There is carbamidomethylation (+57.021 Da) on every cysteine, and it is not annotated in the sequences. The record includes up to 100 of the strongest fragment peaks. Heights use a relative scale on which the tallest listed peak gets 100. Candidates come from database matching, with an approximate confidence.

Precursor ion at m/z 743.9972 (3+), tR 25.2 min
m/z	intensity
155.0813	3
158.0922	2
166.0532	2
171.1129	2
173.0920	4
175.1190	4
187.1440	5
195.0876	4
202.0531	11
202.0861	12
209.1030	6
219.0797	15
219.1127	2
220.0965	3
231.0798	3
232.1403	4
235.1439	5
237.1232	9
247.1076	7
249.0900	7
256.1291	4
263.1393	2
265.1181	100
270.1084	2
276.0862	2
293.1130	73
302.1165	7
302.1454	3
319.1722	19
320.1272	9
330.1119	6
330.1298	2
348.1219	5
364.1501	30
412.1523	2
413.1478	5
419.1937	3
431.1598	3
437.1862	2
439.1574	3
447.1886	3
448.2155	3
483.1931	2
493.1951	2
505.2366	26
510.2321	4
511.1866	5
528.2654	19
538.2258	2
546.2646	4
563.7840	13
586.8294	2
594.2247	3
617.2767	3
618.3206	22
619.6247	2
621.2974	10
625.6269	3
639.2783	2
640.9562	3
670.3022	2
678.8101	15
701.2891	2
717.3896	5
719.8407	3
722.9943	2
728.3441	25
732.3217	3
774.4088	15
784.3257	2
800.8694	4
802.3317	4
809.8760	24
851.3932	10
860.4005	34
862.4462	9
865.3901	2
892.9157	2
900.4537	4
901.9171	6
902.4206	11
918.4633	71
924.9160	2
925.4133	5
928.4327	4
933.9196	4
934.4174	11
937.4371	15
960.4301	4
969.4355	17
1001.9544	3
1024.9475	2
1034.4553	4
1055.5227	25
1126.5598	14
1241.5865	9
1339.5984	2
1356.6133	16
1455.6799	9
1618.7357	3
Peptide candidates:
1. YEAM(ox)TYVDDAHGSGVLGESGR [0.99]
Chemical formula: C93H140N26O36S | Calculated monoisotopic mass: 2228.9644 Da | Backbone bonds with an ion: 18 of 20 | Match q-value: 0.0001 | From protein: 8-amino-7-ketopelargonate synthase (SAMN05660923_01919, A0A1H2ZYZ6) | Residues: 202-222 | Order not fixed by the main ion series: Y1-E2, G12-S13
Annotation: {"y1-NH3": 158.09, "int(LG)": 171.11, "y1": 175.12, "int(HG)": 195.09, "int(AH)": 209.10, "int(AM(ox))": 219.08, "int(M(ox)T-H2O)": 231.08, "y2": 232.14, "int(YV-CO)": 235.14, "int(M(ox)T)": 249.09, "int(YV)": 263.14, "a2": 265.12, "b2": 293.11, "int(AM(ox)T-H2O)": 302.12, "y3-NH3": 302.15, "y3": 319.17, "int(AM(ox)T)": 320.13, "int(EAM(ox)-H2O)": 330.11, "int(VDD)": 330.13, "int(EAM(ox))": 348.12, "b3": 364.15, "int(M(ox)TY)": 412.15, "int(DDAH)": 439.16, "b4-CH4SO": 447.19, "y4": 448.22, "a4": 483.19, "int(YVDD)": 493.20, "y5": 505.24, "b4": 511.19, "y11++": 528.27, "y12++": 563.78, "b5-H2O": 594.22, "y6": 618.32, "y13++": 621.30, "y14-NH3++": 670.30, "y14++": 678.81, "y7": 717.39, "y15++": 728.34, "y8": 774.41, "y16-H2O++": 800.87, "y16++": 809.88, "y17-H2O++": 851.39, "y17++": 860.40, "y10-H2O": 900.45, "y18-CH4SO++": 901.92, "y18-CH4SO++ isotope": 902.42, "y10": 918.46, "y18-H2O++": 924.92, "y18-NH3++": 925.41, "y18++": 933.92, "y19-CH4SO++": 937.44, "y19-H2O++": 960.43, "y19++": 969.44, "y20-H2O++": 1024.95, "y11": 1055.52, "y12": 1126.56, "y13": 1241.59, "y14-NH3": 1339.60, "y14": 1356.61, "y15": 1455.68, "y16": 1618.74}

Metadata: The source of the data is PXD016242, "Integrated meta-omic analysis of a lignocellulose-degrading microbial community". Recorded for this sample: organism: SEM1b microbial consortium (Ruminiclostridium thermocellum, Coprothermobacter proteolyticus, Methanothermobacter thermautotrophicus and others); material: cells from culture; medium: spruce cellulose medium; time: 23 h. Proteins were subjected to digestion with trypsin. The measurements used Q Exactive as the mass spectrometer and HCD for fragmentation.